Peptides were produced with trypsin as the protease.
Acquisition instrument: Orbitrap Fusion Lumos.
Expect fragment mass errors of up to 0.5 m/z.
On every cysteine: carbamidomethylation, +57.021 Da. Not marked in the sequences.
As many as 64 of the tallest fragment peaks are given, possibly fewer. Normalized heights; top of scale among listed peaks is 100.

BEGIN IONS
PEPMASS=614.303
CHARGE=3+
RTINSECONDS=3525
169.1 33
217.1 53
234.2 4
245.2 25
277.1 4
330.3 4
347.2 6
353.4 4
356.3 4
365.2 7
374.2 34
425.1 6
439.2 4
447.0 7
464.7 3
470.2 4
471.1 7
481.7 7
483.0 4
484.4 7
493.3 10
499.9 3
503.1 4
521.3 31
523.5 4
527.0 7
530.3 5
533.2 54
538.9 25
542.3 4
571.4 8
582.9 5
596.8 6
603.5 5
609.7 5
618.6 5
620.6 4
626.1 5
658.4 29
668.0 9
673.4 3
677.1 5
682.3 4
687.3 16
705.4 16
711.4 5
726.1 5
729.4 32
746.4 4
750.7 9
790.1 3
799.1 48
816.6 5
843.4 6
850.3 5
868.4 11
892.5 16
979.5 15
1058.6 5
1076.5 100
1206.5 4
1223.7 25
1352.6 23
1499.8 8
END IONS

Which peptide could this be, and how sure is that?
LMPFEFPSYASSHLSK
Probability: 99%

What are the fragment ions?
217.1 -> a2, 234.2 -> y2, 245.2 -> b2, 330.3 -> y3-NH3, 347.2 -> y3, 365.2 -> y7++, 447.0 -> y8++, 484.4 -> y4, 533.2 -> y14+++, 538.9 -> y10++, 571.4 -> y5, 658.4 -> y6, 668.0 -> y12-H2O++, 677.1 -> y12++, 711.4 -> y7-H2O, 729.4 -> y7, 750.7 -> y13++, 799.1 -> y14++, 892.5 -> y8, 979.5 -> y9, 1076.5 -> y10, 1223.7 -> y11, 1352.6 -> y12, 1499.8 -> y13

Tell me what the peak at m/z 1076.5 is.
m/z 1076.5, ion y10, the last 10 residues (PSYASSHLSK), charge 1+.

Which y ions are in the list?
y2, y3, y4, y5, y6, y7, y8, y9, y10, y11, y12, y13 and y14.